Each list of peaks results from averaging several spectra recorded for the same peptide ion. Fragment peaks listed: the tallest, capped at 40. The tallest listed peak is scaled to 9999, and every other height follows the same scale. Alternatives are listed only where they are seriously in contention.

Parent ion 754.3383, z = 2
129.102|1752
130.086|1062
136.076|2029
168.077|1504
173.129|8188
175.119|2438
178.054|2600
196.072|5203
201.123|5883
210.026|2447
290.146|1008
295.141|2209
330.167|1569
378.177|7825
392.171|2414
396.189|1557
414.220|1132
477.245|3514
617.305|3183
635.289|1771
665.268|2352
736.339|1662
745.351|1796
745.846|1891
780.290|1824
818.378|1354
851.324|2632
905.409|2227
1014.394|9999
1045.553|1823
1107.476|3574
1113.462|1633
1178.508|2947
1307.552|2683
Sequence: TVEASDSSNPMVDR
Est. probability: 99%
Runners-up: none close
Modifications: none
Formula: C59H98N18O26S
Calculated monoisotopic mass: 1506.6620 Da
Bonds covered: 8 of 13
Order taken from the database: T1-V2, S5-D6, S8-N9, P10-V12
Labelled peaks: 173.129 (a2), 201.123 (b2), 1107.476 (y10), 617.305 (y5), 1178.508 (y11), 1307.552 (y12), 175.119 (y1), 905.409 (y8), 330.167 (b3), 818.378 (y7), 290.146 (y2)

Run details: Taxon: Escherichia coli. Fragmentation: HCD.